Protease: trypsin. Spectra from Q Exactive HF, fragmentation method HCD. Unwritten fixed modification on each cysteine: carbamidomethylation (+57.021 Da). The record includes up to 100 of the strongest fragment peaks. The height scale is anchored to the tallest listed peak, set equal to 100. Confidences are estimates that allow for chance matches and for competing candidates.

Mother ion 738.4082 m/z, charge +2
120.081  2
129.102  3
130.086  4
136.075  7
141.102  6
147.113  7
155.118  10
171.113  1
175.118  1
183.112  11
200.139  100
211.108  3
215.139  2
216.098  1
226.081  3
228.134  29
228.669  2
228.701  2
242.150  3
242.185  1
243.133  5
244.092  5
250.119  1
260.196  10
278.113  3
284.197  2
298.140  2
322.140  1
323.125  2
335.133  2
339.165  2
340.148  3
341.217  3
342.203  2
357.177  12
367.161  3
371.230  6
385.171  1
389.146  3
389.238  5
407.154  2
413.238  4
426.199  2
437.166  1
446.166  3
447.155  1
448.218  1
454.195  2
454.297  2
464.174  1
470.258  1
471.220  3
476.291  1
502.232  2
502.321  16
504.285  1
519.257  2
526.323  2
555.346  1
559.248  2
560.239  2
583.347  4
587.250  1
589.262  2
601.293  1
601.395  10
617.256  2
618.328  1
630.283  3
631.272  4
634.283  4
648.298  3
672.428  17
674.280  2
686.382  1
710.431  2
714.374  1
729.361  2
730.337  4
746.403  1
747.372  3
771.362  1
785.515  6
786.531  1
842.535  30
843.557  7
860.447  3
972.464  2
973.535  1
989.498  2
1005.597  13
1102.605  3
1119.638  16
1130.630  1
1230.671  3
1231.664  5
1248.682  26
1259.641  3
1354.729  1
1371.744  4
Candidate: NIENYGLAVLEIK - 99%
Backbone bonds with an ion: 11 of 12
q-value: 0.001
Measured neutral mass: 1474.802 Da
Annotation:
mz,ion
129.102,y1-H2O+
130.086,y1-NH3+
136.075,Imm-Y
147.113,y1+
171.113,GL internal
200.139,a2+
211.108,b2-NH3+
215.139,IE-CO internal
216.098,EN-CO internal
226.081,EN-H2O internal
228.134,b2+
242.150,GLA internal
242.185,y2-H2O+
243.133,IE internal
244.092,EN internal
250.119,NY-CO internal
260.196,y2+
278.113,NY internal
284.197,LAV internal
335.133,NYG internal
339.165,b3-H2O+
340.148,b3-NH3+
341.217,GLAV internal
342.203,VLE internal
357.177,b3+
371.230,y3-H2O+
389.146,ENY-H2O internal
389.238,y3+
407.154,ENY internal
413.238,AVLE internal
448.218,NYGL internal
454.195,b4-NH3+
464.174,ENYG internal
471.220,b4+
502.321,y4+
601.395,y5+
617.256,b5-NH3+
634.283,b5+
672.428,y6+
674.280,b6-NH3+
785.515,y7+
842.535,y8+
1005.597,y9+
1102.605,y10-NH3+
1119.638,y10+
1230.671,y11-H2O+
1231.664,y11-NH3+
1248.682,y11+